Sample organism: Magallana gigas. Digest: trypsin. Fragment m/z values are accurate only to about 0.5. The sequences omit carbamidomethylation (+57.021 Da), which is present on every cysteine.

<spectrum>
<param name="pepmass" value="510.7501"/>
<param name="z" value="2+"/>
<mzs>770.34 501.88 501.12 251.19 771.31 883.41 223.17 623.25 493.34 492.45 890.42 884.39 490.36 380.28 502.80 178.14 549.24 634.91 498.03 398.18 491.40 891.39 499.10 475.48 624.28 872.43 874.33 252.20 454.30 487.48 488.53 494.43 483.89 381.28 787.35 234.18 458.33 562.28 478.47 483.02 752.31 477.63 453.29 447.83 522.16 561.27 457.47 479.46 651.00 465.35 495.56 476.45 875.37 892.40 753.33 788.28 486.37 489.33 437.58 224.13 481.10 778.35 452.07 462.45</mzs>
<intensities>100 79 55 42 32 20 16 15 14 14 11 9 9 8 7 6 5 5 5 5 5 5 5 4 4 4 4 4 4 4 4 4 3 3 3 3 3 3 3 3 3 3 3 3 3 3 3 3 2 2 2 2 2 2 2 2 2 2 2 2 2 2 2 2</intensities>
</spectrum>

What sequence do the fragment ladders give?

For the precursor at m/z 510.7501 in charge state 2+, the neutral mass is 1019.486 Da.

The y ladder begins at 19.018 (water plus a proton) and is read from the C-terminus:
y2 234.18: +215.16 = perhaps K/Q + S, or N + T (order unknown)
y4 522.16: +287.98 = perhaps C(+57.02) + K/Q (order unknown)
y5 623.25: +101.09 = T
y6 770.34: +147.09 = F
y7 883.41: +113.07 = L/I
Step from the last y ion to MH+: 137.08 = H

b series, N-terminal end first, starting from the mass of a proton (1.007):
b2 251.19: +250.18 = perhaps H + L/I, or S + Y (order unknown)
b3 398.18: +146.99 = F
b(n) 787.35: +389.17 = a gap (residues unknown)
b(n) 874.33: +86.98 = S
Mass difference, last b ion to MH+ minus H2O: 128.15 = K/Q

These steps get as far as HLFT<287.98>S(K/Q), leaving the gaps open. Read L as L or I.

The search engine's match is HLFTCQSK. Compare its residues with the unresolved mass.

287.98 Da is C(cam)Q, whose residues add up to 288.089.
Calculated mass 1019.486 Da; observed 1019.486 Da.

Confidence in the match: high, 99%
Fragment annotation:
  223.17 a2+
  234.18 y2+
  251.19 b2+
  380.28 b3-H2O+
  398.18 b3+
  501.88 p-H2O++
  522.16 y4+
  623.25 y5+
  624.28 y5+ iso1
  752.31 y6-H2O+
  770.34 y6+
  771.31 y6+ iso1
  787.35 b6+
  874.33 b7+
  875.37 b7+ iso1
  883.41 y7+
  884.39 y7+ iso1